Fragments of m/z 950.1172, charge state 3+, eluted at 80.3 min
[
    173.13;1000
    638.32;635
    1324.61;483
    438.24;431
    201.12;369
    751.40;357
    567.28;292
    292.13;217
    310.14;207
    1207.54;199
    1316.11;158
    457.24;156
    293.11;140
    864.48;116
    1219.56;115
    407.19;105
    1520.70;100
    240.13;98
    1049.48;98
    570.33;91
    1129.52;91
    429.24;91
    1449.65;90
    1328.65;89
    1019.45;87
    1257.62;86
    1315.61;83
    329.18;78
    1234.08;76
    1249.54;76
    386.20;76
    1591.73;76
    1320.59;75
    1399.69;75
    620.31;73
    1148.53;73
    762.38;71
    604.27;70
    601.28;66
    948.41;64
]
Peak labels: 310.14 y2; 438.24 y3; 567.28 y4; 638.32 y5; 751.40 y6; 864.48 y7; 1129.52 y9; 1257.62 y10; 1328.65 y11; 1399.69 y12; 1324.61 y24(2+); 201.12 b2; 1148.53 b11; 1219.56 b12; 1449.65 b14; 1520.70 b15; 1591.73 b16; 1049.48 b20(2+); 292.13 y2-18; 293.11 y2-17; 620.31 y5-18; 1315.61 y24-18(2+); 1316.11 y24-17(2+); 601.28 b12-18(2+); 173.13 a2; 329.18 int(AKE); 386.20 int(EKQ); 457.24 int(AEKQ)
Proposed peptide: TVSGTDC(+57.02)VAKEATEAAKC(+47.98)NLLAEKQY, 85%
Mods: carbamidomethylation on C7 and trioxidation on C18; Formula: C117H194N32O46S2; Mass error: +1.1 ppm; Share of listed intensity explained: 84%; Organism: Homo sapiens; Measured neutral mass: 2847.330 Da

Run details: The specimen is from Homo sapiens. Sample details: method: Orbitrap Fusion Lumos, chymotrypsin digest, EThcD. The proteins were cleaved with chymotrypsin. Fragmentation technique: HCD.